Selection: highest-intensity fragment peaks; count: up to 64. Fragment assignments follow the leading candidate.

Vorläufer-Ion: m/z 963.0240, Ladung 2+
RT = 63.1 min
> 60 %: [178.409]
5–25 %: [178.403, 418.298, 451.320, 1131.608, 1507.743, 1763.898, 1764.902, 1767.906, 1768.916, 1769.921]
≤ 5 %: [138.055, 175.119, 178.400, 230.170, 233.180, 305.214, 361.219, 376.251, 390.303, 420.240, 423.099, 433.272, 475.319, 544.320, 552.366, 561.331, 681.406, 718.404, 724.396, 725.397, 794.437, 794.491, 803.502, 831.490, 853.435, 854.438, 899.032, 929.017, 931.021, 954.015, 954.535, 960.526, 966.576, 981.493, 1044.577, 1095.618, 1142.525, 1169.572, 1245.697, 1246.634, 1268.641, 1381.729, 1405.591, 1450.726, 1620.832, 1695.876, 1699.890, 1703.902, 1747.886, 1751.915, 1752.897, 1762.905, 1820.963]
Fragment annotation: y1 +R = 175.119; y5 = 544.320; y10 = 1044.577; y11 +S = 1131.608; y12 +D = 1246.634; y14 +GF = 1450.726; y15 +G = 1507.743; b1 +[TMTpro]-L = 418.298; b2 +G = 475.319; b5 +GFD = 794.437; b9 = 1169.572; b10 +V = 1268.641; b11 +L = 1381.729; a1 = 390.303; p-H2O²⁺ = 954.015; tag ion = 305.214
Suggested sequence: [TMTpro]-LGGFDSSSNVLAGQLR
Confidence: confident
Also possible: none
Calculated monoisotopic mass: 1924.0339 Da
Matched intensity: 20%
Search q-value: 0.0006
Precursor neutral mass: 1924.033 Da
Cleavage: one end was not made by the enzyme
Order taken from the database: G3-F4, S7-N9, A12-L15

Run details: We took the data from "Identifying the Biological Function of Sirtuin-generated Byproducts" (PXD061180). Taxon: Homo sapiens. The sample: strain: HCT116; material: cell lysate; extract: soluble fraction after 48-58 °C heat gradient; multiplexed treatments: water control, O-acetyl-ADP-ribose, ADP-ribose, nicotinamide, NAD, AMP (1 mM each). Peptides were produced with trypsin as the protease. Instrument and fragmentation method: Orbitrap Fusion Lumos, HCD.